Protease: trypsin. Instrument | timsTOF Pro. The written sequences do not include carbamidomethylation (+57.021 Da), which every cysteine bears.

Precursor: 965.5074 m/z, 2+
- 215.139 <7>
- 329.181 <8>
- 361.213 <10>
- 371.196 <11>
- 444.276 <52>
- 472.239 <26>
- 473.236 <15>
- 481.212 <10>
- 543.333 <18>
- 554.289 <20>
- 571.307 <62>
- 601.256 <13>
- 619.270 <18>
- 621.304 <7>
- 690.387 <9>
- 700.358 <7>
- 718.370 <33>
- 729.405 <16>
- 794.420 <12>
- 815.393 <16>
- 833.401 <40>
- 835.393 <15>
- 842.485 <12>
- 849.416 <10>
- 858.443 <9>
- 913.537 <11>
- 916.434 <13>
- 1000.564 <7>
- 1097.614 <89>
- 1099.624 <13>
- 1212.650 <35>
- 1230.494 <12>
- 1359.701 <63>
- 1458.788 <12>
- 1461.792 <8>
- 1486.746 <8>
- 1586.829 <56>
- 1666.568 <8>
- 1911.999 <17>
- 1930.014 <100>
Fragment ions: 1930.014 (precursor); 1097.614 (y(11)); 1359.701 (y(13)); 571.307 (b(5)); 1586.829 (y(15)); 444.276 (y(4)); 833.401 (b(7)); 1212.650 (y(12)); 718.370 (b(6)); 472.239 (b(4)); 554.289 (b(5)-NH3); 815.393 (b(7)-H2O); 729.405 (y(7)); 1458.788 (y(14)); 842.485 (y(8)); 913.537 (y(9)); 858.443 (y(16) 2+); 1486.746 (b(14)); 700.358 (b(6)-H2O); 1000.564 (y(10)); 215.139 (b(2))
Candidate: TLEQVFDPSALDAVPVTK (prob. 99%)
PTMs: none
Chemical formula: C87H140N20O29
Mass error: -4.8 ppm
Matched intensity: 75%
Backbone bonds with an ion: 11 of 17